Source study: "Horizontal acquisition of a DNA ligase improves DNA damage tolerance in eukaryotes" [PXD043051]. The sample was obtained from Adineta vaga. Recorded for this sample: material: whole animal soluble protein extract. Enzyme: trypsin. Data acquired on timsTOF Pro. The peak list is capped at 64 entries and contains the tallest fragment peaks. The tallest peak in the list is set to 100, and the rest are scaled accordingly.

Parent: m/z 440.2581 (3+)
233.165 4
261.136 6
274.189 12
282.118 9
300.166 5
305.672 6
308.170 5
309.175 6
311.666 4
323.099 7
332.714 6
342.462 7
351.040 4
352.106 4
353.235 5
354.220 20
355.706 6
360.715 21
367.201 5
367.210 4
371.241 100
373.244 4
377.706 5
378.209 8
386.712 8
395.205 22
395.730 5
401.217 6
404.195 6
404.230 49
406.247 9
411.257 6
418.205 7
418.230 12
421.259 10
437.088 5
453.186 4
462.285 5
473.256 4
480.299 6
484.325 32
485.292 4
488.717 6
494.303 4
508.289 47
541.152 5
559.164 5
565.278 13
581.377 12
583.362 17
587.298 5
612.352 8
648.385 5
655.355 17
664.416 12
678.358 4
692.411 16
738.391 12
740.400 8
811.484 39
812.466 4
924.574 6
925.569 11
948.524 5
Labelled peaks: 274.189 = y2+ +VR | 371.241 = y3+ +P | 484.325 = y4+ +I | 581.377 = y5+ +P | 664.416 = y6+ +T(-h2o) | 332.714 = y6++ | 811.484 = y7+ +F | 406.247 = y7++ | 924.574 = y8+ +I | 282.118 = b3+ +SHG | 395.205 = b4+ +I | 508.289 = b5+ +I | 655.355 = b6+ +F | 738.391 = b7+ +T(-h2o) | 418.230 = b8++ +P | 948.524 = b9+ +I | 354.220 = y3-NH3+ | 367.210 = a4+ | 308.170 = int HGI | 421.259 = int HGII
Match: SHGIIFT(-h2o)PIPVR - 0.90
PTMs: dehydration on T7 | Molecular formula: C63H99N17O14 | Error: -2.5 ppm | Explained intensity: 54% | Neutral mass: 1317.752 Da | Residues the ladder does not order: S1-G3, V11-R12